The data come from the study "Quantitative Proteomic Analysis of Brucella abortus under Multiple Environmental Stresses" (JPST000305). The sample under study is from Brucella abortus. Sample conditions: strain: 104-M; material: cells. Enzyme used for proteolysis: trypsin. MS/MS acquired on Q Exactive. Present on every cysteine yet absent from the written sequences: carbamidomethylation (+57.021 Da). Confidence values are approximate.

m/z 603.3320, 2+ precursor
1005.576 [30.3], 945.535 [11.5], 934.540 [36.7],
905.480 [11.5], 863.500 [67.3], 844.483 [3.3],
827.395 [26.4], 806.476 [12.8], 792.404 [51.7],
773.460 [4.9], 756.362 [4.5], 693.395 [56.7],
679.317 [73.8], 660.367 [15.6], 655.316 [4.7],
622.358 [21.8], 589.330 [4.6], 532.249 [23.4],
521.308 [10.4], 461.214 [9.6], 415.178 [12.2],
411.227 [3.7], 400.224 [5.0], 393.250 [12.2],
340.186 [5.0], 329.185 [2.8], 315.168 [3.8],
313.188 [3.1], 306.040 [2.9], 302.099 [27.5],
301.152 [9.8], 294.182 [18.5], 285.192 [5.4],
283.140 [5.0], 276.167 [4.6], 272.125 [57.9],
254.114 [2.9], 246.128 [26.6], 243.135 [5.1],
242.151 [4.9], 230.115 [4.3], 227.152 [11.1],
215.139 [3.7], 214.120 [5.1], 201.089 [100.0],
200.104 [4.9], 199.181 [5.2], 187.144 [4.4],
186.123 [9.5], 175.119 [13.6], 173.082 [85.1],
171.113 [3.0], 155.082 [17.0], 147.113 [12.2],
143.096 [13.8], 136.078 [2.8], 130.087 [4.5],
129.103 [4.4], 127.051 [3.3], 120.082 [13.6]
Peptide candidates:
- AEAAGIATQVFK 0.99
Modified residues: none | Molecular formula: C54H88N14O17 | Calculated mass: 1204.6452 Da | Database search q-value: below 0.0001 | Measured neutral mass: 1204.649 Da
Ions assigned: 120.082 immonium F, 129.103 y1-18, 130.087 y1-17, 147.113 y1, 171.113 internal-GI, 200.104 internal-AAG, 201.089 b2, 230.115 internal-TQ, 242.151 internal-AGI, 254.114 b3-18, 272.125 b3, 283.140 internal-ATQ-18, 294.182 y2, 301.152 internal-ATQ, 313.188 internal-AAGI, 329.185 internal-TQV, 393.250 y3, 521.308 y4, 622.358 y5, 693.395 y6, 806.476 y7, 863.500 y8, 934.540 y9, 1005.576 y10
Apparently also in the isolation window: GDELLFANGDR, 2+, precursor 603.79. Ions: 175.119 y1, 302.099 b3, 461.214 y4, 532.249 y5, 679.317 y6, 792.404 y7